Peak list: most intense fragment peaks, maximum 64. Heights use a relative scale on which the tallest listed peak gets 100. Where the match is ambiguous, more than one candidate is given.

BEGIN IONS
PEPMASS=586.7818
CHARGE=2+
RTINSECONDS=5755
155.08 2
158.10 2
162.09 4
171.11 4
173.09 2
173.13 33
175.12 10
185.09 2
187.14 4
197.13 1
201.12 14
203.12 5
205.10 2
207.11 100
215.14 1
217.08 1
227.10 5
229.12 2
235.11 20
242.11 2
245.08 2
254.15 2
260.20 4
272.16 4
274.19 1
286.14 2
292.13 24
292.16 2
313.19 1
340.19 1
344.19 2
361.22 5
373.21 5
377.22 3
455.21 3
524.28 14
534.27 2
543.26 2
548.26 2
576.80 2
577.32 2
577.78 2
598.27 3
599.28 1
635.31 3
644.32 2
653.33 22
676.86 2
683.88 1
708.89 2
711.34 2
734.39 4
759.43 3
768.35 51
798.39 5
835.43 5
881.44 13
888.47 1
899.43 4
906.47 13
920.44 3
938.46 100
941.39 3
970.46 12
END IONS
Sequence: SFGLDEYSVR, probability 0.99
Elemental formula: C52H77N13O18 | Error: -1.6 ppm | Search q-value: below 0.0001 | Protein: ATP-dependent Clp protease (clpC, O67325) | Protein positions: 123-132 | Protein's organism: Aquifex aeolicus | Neutral mass: 1171.549 Da
Labelled peaks: y1 +R = 175.12 | y2 +V = 274.19 | y3 +S = 361.22 | y4 +Y = 524.28 | y5 +E = 653.33 | y6 +D = 768.35 | y7 +L = 881.44 | y8 +G = 938.46 | y9^2 +F = 543.26 | b2 +SF = 235.11 | b3 +G = 292.13 | y3-NH3 = 344.19 | y5-H2O = 635.31 | y9-H2O^2 = 534.27 | a2 = 207.11 | parent-H2O^2 = 577.78 | internal GL = 171.11 | internal FG = 205.10 | internal DE-CO = 217.08 | internal LD = 229.12 | internal DE = 245.08 | internal GLD = 286.14
Probable co-eluting peptide: TVATSIEM(+15.99)FR (2+, m/z 585.80): b2 = 201.12 | b3 = 272.16 | b4 = 373.21 | y4 = 598.27 | y5 = 711.34 | y7 = 899.43 | y8 = 970.46

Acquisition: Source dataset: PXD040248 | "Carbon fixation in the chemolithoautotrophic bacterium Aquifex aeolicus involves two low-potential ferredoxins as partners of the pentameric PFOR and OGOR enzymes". Origin (species): Aquifex aeolicus. Sample details: strain: VF5; material: cells; medium: SME mineral medium with thiosulfate under H2/CO2; time: late exponential phase; extract: total protein extract (5% SDS), S-Trap digestion. The peptides come from proteins digested with trypsin. The spectra come from Q Exactive, and fragmentation was by HCD.